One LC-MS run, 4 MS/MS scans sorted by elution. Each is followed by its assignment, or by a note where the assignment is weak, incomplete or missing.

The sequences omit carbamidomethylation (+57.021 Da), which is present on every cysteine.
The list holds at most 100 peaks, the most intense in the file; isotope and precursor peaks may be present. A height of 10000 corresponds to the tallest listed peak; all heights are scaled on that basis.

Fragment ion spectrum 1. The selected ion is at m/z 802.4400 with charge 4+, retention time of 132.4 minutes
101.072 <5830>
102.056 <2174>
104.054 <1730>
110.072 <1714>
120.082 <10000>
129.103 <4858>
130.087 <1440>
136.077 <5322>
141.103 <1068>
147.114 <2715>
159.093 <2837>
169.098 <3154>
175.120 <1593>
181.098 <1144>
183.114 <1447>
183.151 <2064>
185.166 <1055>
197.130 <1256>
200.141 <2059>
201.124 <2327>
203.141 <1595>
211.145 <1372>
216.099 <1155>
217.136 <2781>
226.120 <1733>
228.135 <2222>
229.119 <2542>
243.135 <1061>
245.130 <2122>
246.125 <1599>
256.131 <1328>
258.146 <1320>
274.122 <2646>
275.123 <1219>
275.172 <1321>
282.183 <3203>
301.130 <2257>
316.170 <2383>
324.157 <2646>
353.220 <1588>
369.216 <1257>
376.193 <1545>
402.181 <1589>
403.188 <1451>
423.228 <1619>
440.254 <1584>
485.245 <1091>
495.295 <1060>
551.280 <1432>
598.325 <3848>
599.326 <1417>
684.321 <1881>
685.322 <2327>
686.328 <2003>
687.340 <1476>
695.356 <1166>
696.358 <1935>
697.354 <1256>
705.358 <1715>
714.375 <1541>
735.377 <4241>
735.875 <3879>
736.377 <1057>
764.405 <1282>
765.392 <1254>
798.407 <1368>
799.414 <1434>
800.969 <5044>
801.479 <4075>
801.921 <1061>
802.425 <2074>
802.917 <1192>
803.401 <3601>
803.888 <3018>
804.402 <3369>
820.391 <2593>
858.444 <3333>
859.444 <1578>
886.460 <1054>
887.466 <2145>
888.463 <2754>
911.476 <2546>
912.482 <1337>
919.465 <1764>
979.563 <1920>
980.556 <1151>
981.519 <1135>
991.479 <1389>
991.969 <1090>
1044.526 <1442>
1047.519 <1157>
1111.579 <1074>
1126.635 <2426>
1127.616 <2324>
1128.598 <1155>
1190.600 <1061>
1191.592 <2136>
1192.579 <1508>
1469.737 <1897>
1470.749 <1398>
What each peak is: 101.072: Imm-Q; 102.056: Imm-E; 104.054: Imm-M; 120.082: Imm-F; 129.103: y1-H2O; 130.087: y1-NH3; 147.114: y1; 256.131: int ASP; 258.146: y2-NH3; 275.172: y2; 282.183: int PAL; 324.157: int PPE; 353.220: int PALA; 369.216: b7++; 402.181: y7-NH3++; 423.228: int PPEV; 495.295: b5-NH3; 687.340: y6-H2O; 705.358: y6; 735.377: y13++; 735.875: y13++ isotope; 736.377: y13++ 2nd isotope; 820.391: y7; 911.476: y17++; 919.465: y8; 979.563: b9; 981.519: y19-H2O++; 1047.519: y9; 1126.635: b10; 1128.598: y10-H2O; 1469.737: y13; 1470.749: y13 isotope
Likeliest peptide: KLVGNPQLEFVASPALAPPEVQVDADLMQK as its M+2 isotope
Conf.: 0.90
Cleavages seen: 11 of 29
Protein: GTP-binding nuclear protein (GSP1, Q59P43)
Location: 164-193

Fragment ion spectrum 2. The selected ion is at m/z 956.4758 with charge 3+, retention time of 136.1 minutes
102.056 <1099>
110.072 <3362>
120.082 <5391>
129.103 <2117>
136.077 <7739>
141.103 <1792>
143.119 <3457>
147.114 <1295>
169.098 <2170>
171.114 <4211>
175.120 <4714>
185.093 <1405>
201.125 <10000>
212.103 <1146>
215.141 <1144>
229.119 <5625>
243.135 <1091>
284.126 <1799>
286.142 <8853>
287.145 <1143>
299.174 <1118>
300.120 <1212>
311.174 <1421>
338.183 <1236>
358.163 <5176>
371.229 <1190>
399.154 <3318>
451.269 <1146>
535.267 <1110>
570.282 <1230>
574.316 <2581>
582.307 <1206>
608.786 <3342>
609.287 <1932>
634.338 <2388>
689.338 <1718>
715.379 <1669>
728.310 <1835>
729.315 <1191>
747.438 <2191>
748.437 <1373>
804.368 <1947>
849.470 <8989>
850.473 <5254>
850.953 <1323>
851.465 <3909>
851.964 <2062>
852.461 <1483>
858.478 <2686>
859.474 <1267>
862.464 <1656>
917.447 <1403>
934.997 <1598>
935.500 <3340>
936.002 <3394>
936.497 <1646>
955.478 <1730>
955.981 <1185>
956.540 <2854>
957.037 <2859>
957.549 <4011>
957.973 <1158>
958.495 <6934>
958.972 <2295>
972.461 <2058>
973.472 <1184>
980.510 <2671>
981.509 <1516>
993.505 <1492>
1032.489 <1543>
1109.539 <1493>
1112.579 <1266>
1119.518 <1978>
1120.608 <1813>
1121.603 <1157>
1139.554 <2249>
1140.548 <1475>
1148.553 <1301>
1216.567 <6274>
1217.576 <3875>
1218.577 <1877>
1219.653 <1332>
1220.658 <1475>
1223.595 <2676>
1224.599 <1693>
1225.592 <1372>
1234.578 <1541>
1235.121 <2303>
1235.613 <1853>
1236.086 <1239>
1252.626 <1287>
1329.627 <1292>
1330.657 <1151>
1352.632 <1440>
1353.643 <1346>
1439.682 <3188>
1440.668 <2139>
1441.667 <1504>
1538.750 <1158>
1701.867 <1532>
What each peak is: 110.072: Imm-H; 136.077: Imm-Y; 143.119: a2; 171.114: b2; 175.120: y1; 286.142: b3; 287.145: b3 isotope; 300.120: int PSD; 311.174: int PNV; 535.267: int PNVSH; 574.316: y4; 608.786: y10++; 609.287: y10++ isotope; 634.338: int PNVSHV; 689.338: y5; 804.368: y6; 917.447: y7; 958.972: y16-NH3++; 1032.489: y8; 1119.518: y9; 1216.567: y10; 1217.576: y10 isotope; 1218.577: y10 2nd isotope; 1234.578: y21++; 1329.627: y11
Likeliest peptide: GLDIPNVSHVINYDLPSDIDDYVHR as its M+1 isotope
Conf.: 0.50
Other candidates: GLDIPNVSHVIN(+0.98)YDLPSDIDDYVHR (0.25); GLDIPN(+0.98)VSHVINYDLPSDIDDYVHR (0.20)
Protein: ATP-dependent RNA helicase DED1 (DED1, Q5A4E2)
Location: 506-530

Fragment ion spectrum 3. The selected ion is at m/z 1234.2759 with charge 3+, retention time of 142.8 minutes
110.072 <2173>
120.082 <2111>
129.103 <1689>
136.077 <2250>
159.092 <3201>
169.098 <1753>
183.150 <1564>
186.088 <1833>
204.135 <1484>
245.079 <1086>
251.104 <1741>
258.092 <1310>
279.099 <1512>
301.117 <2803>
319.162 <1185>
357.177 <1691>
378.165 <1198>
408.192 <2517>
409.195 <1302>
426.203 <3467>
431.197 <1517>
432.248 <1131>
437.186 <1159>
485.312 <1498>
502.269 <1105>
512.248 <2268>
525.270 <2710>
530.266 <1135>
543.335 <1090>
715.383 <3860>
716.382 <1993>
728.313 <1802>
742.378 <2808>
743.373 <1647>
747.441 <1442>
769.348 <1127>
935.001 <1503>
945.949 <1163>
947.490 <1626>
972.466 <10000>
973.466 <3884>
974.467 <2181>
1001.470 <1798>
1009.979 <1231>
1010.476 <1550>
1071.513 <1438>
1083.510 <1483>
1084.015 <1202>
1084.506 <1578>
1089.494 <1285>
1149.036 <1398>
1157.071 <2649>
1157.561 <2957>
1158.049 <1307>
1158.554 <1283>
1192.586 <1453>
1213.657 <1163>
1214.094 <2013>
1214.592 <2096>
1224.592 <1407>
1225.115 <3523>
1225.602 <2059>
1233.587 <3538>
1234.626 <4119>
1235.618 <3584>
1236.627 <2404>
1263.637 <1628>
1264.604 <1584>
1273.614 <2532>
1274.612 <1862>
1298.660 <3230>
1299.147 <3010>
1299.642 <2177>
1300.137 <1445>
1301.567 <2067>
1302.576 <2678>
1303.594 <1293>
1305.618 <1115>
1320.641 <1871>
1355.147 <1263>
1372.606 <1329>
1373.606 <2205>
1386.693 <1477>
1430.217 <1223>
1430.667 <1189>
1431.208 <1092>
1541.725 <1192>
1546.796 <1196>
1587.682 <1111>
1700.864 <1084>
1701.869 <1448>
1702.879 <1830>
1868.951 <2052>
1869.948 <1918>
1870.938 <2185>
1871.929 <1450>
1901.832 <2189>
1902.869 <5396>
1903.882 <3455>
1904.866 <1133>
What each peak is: 110.072: Imm-H; 120.082: Imm-F; 129.103: y1-H2O; 159.092: Imm-W; 204.135: y2; 319.162: y3; 432.248: y4; 512.248: int PWLD; 715.383: y6; 716.382: y6 isotope; 945.949: b19++; 972.466: y8; 973.466: y8 isotope; 974.467: y8 2nd isotope; 1001.470: b20-NH3++; 1009.979: b20++; 1010.476: b20++ isotope; 1071.513: y9; 1083.510: b21++; 1084.015: b21++ isotope; 1192.586: b11; 1263.637: b12; 1273.614: y11; 1274.612: y11 isotope; 1305.618: b25-H2O++; 1320.641: b13; 1355.147: b26-H2O++; 1386.693: y12
Likeliest peptide: HDRPGLLSMANAGPNTNGSQFFITTVPCPWLDGK as its M+2 isotope
Conf.: 0.85
Other candidates: another sequence or form (0.15)
Cleavages seen: 14 of 33

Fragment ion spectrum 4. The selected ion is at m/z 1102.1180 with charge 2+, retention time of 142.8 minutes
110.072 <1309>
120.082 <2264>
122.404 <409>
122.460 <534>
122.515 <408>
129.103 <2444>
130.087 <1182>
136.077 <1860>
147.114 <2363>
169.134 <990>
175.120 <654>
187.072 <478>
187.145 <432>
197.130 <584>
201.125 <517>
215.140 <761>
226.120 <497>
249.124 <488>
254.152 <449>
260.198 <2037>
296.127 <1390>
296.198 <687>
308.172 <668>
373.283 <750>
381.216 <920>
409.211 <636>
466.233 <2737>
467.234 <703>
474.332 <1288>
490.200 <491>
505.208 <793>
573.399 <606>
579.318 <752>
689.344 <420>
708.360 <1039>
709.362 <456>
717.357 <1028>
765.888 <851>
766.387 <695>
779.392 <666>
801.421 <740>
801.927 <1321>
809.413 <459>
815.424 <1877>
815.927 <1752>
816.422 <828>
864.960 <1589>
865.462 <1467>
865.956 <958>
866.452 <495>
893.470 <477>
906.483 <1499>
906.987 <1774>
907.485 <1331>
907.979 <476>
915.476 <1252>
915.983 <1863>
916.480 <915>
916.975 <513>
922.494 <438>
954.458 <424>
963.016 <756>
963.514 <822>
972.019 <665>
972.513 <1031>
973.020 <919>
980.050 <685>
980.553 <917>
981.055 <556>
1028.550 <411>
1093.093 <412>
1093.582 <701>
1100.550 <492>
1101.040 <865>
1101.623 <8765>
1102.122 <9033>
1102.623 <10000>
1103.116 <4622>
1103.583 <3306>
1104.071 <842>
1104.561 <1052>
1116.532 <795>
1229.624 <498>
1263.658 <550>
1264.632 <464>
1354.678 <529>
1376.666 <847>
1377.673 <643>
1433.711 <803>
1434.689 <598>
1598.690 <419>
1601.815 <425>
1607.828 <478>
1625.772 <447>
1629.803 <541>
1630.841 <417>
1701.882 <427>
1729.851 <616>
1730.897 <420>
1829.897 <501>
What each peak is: 120.082: Imm-F; 129.103: y1-H2O; 130.087: y1-NH3; 147.114: y1; 226.120: b2-H2O; 254.152: int GPV; 260.198: y2; 296.198: int PVV; 373.283: y3; 474.332: y4; 490.200: b4; 573.399: y5; 708.360: b12-H2O++; 717.357: b12++; 765.888: b13++; 766.387: b13++ isotope; 815.424: b14++; 815.927: b14++ isotope; 816.422: b14++ 2nd isotope; 864.960: b15++; 865.462: b15++ isotope; 865.956: b15++ 2nd isotope; 866.452: b15++ 3rd isotope; 906.483: b16-H2O++; 906.987: b16-H2O++ isotope; 907.485: b16-H2O++ 2nd isotope; 907.979: b16-H2O++ 3rd isotope; 915.476: b16++; 915.983: b16++ isotope; 916.480: b16++ 2nd isotope; 916.975: b16++ 3rd isotope; 963.016: b17-H2O++; 963.514: b17-H2O++ isotope; 972.019: b17++; 972.513: b17++ isotope; 973.020: b17++ 2nd isotope; 980.050: y17++; 980.553: y17++ isotope; 981.055: y17++ 2nd isotope; 1028.550: b18++; 1093.093: p-NH3++; 1101.623: p++; 1102.122: p++ isotope; 1102.623: p++ 2nd isotope; 1103.116: p++ 3rd isotope; 1116.532: b9; 1229.624: b10; 1376.666: b11; 1377.673: b11 isotope; 1433.711: b12; 1629.803: b14
Likeliest peptide: KDMDIVREEIFGPVVTLIK as its M+1 isotope
Conf.: 0.99
Cleavages seen: 12 of 18
Protein: Aldehyde dehydrogenase (NAD(P)(+)) (ALD5, A0A1D8PGT5)
Location: 391-409

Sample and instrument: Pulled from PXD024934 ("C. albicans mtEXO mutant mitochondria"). The material is from Candida albicans. The study examines how loss of the main mitochondrial RNA-degrading complex (mtEXO) changes the mitochondrial proteome of Candida albicans. Proteins from mitochondria isolated from mutant and control strains were compared by LC-MS/MS. Digest: trypsin. Instrument used: LTQ Orbitrap Elite. Fragmentation used: HCD.